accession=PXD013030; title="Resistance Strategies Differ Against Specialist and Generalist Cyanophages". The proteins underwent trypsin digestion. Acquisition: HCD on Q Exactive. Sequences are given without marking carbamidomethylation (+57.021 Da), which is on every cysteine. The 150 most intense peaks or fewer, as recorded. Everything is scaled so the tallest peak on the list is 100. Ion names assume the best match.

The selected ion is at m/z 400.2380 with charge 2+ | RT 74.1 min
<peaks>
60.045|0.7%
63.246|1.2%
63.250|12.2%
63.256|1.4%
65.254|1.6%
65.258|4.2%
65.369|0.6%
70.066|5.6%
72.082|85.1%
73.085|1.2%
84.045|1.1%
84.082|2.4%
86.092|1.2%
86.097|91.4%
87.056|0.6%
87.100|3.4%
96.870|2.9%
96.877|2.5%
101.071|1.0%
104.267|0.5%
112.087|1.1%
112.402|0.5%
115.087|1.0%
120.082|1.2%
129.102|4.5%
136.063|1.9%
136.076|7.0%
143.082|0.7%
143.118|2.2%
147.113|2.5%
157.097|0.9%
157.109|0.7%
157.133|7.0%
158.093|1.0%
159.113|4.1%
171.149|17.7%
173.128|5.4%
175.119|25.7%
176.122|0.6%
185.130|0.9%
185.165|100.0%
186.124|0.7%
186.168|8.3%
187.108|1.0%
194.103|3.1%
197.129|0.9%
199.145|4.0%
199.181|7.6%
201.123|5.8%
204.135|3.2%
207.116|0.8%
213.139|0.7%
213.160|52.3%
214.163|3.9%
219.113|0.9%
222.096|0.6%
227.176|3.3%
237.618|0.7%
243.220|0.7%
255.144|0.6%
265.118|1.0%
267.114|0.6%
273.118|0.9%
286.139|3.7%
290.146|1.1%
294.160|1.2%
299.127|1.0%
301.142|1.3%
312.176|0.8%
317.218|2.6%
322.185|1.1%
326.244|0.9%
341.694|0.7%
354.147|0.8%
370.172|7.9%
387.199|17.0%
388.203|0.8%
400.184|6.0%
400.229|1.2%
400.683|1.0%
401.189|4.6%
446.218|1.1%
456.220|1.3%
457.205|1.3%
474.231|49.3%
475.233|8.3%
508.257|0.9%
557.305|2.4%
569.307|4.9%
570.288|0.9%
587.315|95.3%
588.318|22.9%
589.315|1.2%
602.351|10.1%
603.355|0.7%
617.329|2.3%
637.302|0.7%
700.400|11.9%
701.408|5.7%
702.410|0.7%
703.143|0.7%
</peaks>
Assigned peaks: 185.165 is a2; 587.315 is y5; 86.097 is L/I immonium; 72.082 is V immonium; 213.160 is b2; 474.231 is y4; 175.119 is y1; 588.318 is y5 13C; 387.199 is y3; 700.400 is y6; 475.233 is y4 13C; 186.168 is a2 13C; 370.172 is y3-NH3; 199.181 is int LI-CO; 201.123 is int IS; 701.408 is y6 13C; 70.066 is P immonium; 173.128 is int IS-CO; 569.307 is y5-H2O; 214.163 is b2 13C; 87.100 is L/I immonium 13C; 227.176 is int LI; 457.205 is y4-NH3; 456.220 is y4-H2O; 73.085 is V immonium 13C; 294.160 is y5^2; 112.087 is R-NH3 immonium; 290.146 is y2; 158.093 is y1-NH3; 570.288 is y5-NH3; 273.118 is y2-NH3; 326.244 is b3; 388.203 is y3 13C; 157.109 is y1-H2O; 60.045 is S immonium; 702.410 is y6 13C2; 237.618 is y4^2; 176.122 is y1 13C
What it could be:
* VLISPDR (99%)
Monoisotopic mass: 798.4600 Da
Error: +1.9 ppm
Share of listed intensity explained: 81%
Bond coverage: 6 of 6
Neutral mass: 798.461 Da